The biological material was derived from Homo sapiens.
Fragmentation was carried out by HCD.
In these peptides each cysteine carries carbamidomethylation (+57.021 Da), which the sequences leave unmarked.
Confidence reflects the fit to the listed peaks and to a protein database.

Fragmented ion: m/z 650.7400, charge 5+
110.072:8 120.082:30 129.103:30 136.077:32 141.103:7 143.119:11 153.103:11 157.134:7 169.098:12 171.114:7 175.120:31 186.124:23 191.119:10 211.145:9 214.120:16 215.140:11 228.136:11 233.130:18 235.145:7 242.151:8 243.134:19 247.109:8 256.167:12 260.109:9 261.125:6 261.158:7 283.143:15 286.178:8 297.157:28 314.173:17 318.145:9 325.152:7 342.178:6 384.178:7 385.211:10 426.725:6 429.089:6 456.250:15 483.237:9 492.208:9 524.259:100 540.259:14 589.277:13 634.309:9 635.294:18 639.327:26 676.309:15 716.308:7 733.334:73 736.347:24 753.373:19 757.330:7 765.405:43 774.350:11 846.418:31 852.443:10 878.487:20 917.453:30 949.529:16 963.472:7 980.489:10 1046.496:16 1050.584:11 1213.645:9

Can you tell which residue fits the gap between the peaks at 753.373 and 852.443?
A difference of 99.070 is observed; it matches valine (V), residue mass 99.068.

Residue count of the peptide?
Length: 30 residues.

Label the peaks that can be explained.
* 110.072 = immonium H
* 136.077 = immonium Y
* 141.103 = a2
* 143.119 = int(AV-CO)
* 169.098 = b2
* 171.114 = int(AV)
* 175.120 = y1
* 186.124 = int(VN-CO)
* 214.120 = int(VN)
* 228.136 = int(VQ)
* 233.130 = int(PY-CO)
* 242.151 = int(LQ)
* 261.125 = int(PY)
* 283.143 = int(PAN)
* 286.178 = int(TAL)
* 297.157 = b3
* 318.145 = y5-NH3 2+
* 342.178 = int(NVQ)
* 483.237 = b4
* 492.208 = int(PYSGS)
* 524.259 = y4
* 540.259 = b5
* 634.309 = y5-H2O
* 635.294 = y5-NH3
* 639.327 = b6
* 736.347 = b7-NH3
* 753.373 = b7
* 765.405 = y6
* 852.443 = b8
* 878.487 = y7
* 949.529 = y8
* 963.472 = b9-NH3
* 980.489 = b9
* 1050.584 = y9
* 1213.645 = y10

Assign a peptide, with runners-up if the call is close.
{"PAQWGVNVQPYSGSPANLAVYTALLQPHDR": 0.99}

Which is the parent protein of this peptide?
Serine hydroxymethyltransferase, mitochondrial (SHMT2, P34897), residues 131 to 160.